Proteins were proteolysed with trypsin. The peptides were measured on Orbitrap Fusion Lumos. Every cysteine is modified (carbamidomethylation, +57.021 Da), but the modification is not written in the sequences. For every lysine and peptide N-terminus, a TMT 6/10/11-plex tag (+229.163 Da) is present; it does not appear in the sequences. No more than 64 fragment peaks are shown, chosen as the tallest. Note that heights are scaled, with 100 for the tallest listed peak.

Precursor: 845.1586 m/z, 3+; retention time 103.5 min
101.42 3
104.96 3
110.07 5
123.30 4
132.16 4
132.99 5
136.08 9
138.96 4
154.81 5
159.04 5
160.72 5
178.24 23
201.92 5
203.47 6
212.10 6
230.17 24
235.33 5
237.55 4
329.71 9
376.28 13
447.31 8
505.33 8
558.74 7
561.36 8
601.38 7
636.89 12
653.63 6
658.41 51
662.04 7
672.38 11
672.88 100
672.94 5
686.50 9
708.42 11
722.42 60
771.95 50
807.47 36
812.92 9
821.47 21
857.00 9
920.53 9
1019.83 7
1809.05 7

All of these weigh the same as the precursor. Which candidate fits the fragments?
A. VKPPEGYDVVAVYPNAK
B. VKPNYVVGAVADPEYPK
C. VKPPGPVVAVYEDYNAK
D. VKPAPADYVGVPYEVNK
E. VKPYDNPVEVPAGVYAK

Pick A, VKPPEGYDVVAVYPNAK. For the b and y ions, the match counts are 13 for A, 3 for B, 4 for C, 2 for D and 3 for E.

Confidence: 0.99
Matched peaks:
- b8++, 672.88
- b9++, 722.42
- y4, 658.41
- b10++, 771.95
- b11++, 807.47
- cleaved tag, 230.17
- y5, 821.47
- y1, 376.28
- y4++, 329.71
- imm(Y), 136.08
- b12++, 857.00
- b2, 686.50
- y3, 561.36
- y2, 447.31
- b5++, 505.33
- int PN, 212.10